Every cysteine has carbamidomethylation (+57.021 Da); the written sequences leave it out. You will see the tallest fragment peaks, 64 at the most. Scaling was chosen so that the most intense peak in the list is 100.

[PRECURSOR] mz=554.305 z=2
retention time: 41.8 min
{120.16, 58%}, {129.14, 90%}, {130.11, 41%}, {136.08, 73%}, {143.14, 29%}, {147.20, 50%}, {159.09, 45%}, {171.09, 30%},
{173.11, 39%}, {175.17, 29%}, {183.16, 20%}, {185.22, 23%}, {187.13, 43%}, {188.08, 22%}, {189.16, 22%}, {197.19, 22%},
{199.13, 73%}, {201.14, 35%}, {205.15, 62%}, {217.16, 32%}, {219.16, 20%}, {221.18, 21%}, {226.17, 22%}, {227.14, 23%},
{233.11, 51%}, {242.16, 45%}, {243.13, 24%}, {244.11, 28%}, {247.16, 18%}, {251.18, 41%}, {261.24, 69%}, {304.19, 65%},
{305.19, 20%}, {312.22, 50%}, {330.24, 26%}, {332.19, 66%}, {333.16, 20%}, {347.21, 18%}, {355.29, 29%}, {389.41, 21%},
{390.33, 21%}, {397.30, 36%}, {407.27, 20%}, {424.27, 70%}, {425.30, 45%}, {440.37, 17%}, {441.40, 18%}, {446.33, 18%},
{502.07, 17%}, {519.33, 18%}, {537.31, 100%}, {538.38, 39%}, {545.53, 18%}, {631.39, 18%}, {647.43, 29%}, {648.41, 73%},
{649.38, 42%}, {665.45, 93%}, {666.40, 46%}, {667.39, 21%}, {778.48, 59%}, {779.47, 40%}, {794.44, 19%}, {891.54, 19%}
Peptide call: ESLIQLYNK
Estimated confidence: 99%
Chemical formula: C50H82N12O16; Theoretical neutral mass: 1106.5972 Da; Intensity explained: 40%; Backbone bonds with an ion: 7 of 8; From protein: NADH dehydrogenase [ubiquinone] 1 alpha subcomplex subunit 5 (A0A913XGW8); Protein positions: 22-30; Species: Exaiptasia diaphana; Residues whose order the peaks leave open: E1-S2
Assigned peaks:
537.31  y4
665.45  y5
129.14  y1-H2O
136.08  immonium Y
199.13  b2-H2O
424.27  y3
261.24  y2
778.48  y6
312.22  b3-H2O
147.20  y1
666.40  y5 13C
538.38  y4 13C
217.16  b2
647.43  y5-H2O
330.24  b3
407.27  y3-NH3
891.54  y7
446.33  y7²⁺
545.53  parent-H2O²⁺

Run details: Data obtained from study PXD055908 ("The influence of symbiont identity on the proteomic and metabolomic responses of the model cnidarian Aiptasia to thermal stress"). The sample analysed here came from Exaiptasia diaphana. Experimental condition: material: host tissue fraction (symbionts removed). Digested with trypsin. MS/MS on Orbitrap Fusion Lumos, fragmentation by HCD. Fragment m/z values are accurate only to about 0.5.